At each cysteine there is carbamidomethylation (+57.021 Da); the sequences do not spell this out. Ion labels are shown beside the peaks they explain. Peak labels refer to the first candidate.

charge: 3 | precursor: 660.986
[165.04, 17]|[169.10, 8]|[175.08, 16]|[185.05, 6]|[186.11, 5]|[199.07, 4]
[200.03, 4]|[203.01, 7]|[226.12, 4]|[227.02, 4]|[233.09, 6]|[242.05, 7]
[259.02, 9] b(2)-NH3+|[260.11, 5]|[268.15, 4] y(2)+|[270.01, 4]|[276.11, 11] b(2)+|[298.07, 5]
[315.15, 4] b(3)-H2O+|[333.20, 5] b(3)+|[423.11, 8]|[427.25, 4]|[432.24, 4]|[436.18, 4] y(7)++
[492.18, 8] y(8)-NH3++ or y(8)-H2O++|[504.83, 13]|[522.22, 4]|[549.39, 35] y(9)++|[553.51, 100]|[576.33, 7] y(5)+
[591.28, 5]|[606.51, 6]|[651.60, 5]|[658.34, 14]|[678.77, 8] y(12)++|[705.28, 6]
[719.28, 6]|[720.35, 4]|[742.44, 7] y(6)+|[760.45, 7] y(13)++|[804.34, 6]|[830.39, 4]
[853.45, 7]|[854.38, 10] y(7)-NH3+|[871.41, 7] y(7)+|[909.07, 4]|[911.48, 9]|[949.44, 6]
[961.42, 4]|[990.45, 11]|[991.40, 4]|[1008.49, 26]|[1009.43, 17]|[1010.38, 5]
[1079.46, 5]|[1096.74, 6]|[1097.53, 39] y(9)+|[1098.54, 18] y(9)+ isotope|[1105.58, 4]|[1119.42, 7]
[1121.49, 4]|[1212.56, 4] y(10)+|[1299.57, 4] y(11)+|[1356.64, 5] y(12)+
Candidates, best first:
* FQGEYGSDPEER[+10.0083]PPNLK[+8.0142], confident
Formula: C74[13C]12H127N17[15N]6O30; Cleavages seen: 11 of 16; Species: Homo sapiens; Order not shown by the fragments: F1-Q2, P9-E10, P13-N15, L16-K17

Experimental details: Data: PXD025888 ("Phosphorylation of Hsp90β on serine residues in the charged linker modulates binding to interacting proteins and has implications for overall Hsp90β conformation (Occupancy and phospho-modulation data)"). Derived from Homo sapiens. Spectrometer: Orbitrap Fusion. MS2 resolution: low (0.5 m/z tolerance).